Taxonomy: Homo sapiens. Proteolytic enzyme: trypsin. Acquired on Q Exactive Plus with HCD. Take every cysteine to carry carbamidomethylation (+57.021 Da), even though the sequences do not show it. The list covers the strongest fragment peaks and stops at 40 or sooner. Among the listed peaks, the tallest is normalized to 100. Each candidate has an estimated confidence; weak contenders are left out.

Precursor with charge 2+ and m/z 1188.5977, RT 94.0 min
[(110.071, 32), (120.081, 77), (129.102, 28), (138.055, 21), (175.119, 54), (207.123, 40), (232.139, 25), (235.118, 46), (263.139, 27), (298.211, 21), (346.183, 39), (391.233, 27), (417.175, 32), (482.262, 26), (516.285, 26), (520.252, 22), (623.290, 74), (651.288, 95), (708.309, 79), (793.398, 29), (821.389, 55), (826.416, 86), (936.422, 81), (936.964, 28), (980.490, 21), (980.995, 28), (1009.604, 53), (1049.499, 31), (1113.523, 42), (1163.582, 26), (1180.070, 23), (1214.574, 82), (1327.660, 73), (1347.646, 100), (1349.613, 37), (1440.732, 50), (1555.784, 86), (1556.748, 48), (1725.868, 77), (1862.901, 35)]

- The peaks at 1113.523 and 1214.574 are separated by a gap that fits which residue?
  A residue mass of 101.048, that of threonine (T), matches the observed gap of 101.051.

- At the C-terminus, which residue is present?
  Arginine, i.e. R.

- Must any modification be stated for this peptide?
  Yes. Reportable: cyclisation to pyroglutamate on the N-terminus.

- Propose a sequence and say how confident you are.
  (pyro)-QGTFPHGIDILTTADYFAVGNR (probable)

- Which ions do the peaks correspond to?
  H immonium at 110.071, F immonium at 120.081, y1 at 175.119, int PH-CO at 207.123, int PH at 235.118, y3 at 346.183, b4 at 417.175, y5 at 516.285, int PHGID at 520.252, a6 at 623.290, b6 at 651.288, b7 at 708.309, a8 at 793.398, b8 at 821.389, y7 at 826.416, b9 at 936.422, y18++ at 980.490, y18++ 13C at 980.995, b10 at 1049.499, y10 at 1113.523, prec-NH3++ at 1180.070, y11 at 1214.574, y12 at 1327.660, b13-NH3 at 1347.646, y13 at 1440.732, y14 at 1555.784, y16 at 1725.868

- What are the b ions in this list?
  b4, b6, b7, b8, b9 and b10.

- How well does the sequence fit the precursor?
  Calculation gives m/z 1188.5846, hence an error of +11.0 ppm.

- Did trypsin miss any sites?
  No.

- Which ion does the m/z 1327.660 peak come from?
  Ion: y12. m/z: 1327.660. Corresponds to the last 12 residues (LTTADYFAVGNR), charge 1+.